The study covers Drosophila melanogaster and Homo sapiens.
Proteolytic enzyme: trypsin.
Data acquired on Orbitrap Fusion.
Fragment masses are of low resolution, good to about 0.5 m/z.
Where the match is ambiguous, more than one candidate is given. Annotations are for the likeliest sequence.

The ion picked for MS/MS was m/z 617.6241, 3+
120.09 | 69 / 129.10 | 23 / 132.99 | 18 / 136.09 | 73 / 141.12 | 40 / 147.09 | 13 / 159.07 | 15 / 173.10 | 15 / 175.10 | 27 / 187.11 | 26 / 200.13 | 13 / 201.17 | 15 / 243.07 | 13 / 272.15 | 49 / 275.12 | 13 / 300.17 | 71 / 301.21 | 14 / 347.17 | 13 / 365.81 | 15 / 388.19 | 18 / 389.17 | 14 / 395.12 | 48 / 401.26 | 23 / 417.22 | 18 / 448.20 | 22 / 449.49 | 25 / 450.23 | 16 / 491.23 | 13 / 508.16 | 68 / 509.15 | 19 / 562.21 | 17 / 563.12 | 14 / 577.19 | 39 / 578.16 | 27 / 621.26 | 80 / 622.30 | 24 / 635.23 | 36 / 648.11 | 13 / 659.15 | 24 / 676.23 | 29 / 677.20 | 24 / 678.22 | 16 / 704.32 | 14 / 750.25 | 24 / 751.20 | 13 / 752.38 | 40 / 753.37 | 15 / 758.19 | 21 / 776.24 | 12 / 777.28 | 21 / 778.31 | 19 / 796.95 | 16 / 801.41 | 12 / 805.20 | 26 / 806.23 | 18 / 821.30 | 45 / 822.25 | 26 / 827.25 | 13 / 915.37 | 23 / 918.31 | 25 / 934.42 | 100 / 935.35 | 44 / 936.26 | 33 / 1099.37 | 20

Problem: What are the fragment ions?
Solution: 175.10 y1 +R, 395.12 y3 +GY, 508.16 y4 +L, 621.26 y5 +L, 752.38 y6 +M, 915.37 y7 +Y, 796.95 y12 2+, 562.21 b4, 776.24 b6 +DV, 1099.37 b8 +C(+57.02)Y, 491.23 y4-NH3, 659.15 b5-H2O, 758.19 b6-H2O, 918.31 b7-H2O, 120.09 imm(F), 136.09 imm(Y), 509.15 y4 isotope, 622.30 y5 isotope, 753.37 y6 isotope

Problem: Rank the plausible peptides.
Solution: EEFRDVC(+57.02)YMLLGYR
Confidence: 99%